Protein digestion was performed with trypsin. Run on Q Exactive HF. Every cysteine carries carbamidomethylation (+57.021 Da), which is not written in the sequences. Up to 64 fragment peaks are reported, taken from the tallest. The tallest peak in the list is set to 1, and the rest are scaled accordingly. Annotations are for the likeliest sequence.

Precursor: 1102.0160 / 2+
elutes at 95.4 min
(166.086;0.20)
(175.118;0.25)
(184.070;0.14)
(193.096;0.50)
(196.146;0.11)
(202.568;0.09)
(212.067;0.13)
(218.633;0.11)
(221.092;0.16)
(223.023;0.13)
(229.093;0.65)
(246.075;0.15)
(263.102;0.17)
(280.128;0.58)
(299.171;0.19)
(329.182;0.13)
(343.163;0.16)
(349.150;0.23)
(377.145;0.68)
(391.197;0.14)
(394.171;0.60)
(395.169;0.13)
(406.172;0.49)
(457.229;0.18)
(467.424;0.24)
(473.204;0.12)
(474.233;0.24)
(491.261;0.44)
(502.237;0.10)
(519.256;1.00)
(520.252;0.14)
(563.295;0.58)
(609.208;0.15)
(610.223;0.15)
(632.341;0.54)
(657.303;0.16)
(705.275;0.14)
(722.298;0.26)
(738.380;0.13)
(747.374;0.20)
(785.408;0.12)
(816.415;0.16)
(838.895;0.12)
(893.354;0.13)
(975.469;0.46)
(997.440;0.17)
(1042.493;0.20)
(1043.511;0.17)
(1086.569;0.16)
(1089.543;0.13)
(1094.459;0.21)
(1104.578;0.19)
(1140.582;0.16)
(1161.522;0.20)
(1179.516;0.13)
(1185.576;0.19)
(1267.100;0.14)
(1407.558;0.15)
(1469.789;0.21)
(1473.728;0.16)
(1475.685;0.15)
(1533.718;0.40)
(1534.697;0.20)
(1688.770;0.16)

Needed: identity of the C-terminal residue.
F (phenylalanine).

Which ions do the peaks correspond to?
y_1 +F = 166.086 | y_2 +N = 280.128 | y_3 +N = 394.171 | b_2 +GY = 221.092 | b_3 +Q = 349.150 | b_4 +G = 406.172 | b_5 +L = 519.256 | b_6 +I = 632.341 | b_7 +D = 747.374 | b_9 +DL = 975.469 | b_14 = 1533.718 | y_2-NH3 = 263.102 | y_3-NH3 = 377.145 | b_5-NH3 = 502.237 | b_11-NH3 = 1185.576 | a_2 = 193.096 | a_5 = 491.261 | int NN = 229.093 | int QGL = 299.171 | int YLN = 391.197 | int LIDD = 457.229

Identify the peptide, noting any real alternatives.
GYQGLIDDLLNSDEYLNNF
Confidence: 99%

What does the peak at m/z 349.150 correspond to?
The peak at m/z 349.150 is assigned to b_3, which represents the first 3 residues (GYQ), charge 1+.

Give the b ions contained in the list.
b2, b3, b4, b5, b6, b7, b9 and b14.

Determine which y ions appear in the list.
y1, y2 and y3.